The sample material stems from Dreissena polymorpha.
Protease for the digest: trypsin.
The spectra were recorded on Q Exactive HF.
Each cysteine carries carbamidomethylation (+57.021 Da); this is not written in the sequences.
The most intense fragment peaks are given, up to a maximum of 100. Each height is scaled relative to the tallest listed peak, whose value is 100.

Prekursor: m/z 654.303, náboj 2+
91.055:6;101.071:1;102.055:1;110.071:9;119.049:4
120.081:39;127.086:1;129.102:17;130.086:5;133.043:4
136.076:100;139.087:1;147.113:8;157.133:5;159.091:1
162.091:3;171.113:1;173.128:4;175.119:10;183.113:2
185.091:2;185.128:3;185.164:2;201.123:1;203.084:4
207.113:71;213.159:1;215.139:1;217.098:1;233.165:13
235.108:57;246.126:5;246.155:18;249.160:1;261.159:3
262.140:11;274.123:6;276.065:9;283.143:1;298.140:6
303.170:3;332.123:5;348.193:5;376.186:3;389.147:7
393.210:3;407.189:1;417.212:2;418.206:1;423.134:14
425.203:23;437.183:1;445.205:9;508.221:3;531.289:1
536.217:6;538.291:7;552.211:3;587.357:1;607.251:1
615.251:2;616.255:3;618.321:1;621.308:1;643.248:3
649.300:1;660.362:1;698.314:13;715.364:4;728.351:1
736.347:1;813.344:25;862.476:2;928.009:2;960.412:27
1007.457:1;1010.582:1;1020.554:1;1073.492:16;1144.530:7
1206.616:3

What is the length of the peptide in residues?
The peptide has 10 residues.

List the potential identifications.
YALFDCIYDK (99%)

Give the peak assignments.
147.113 is y1, 262.140 is y2, 425.203 is y3, 538.291 is y4, 698.314 is y5, 813.344 is y6, 960.412 is y7, 1073.492 is y8, 1144.530 is y9, 235.108 is b2, 348.193 is b3, 129.102 is y1-H2O, 130.086 is y1-NH3, 407.189 is y3-H2O, 217.098 is b2-H2O, 207.113 is a2, 157.133 is int AL-CO, 185.128 is int AL, 233.165 is int LF-CO, 246.126 is int CI-CO, 261.159 is int LF, 274.123 is int CI, 276.065 is int DC, 376.186 is int LFD, 389.147 is int DCI, 423.134 is int FDC, 437.183 is int CIY, 536.217 is int LFDC, 552.211 is int DCIY, 120.081 is Imm-F, 133.043 is Imm-C(cam), 136.076 is Imm-Y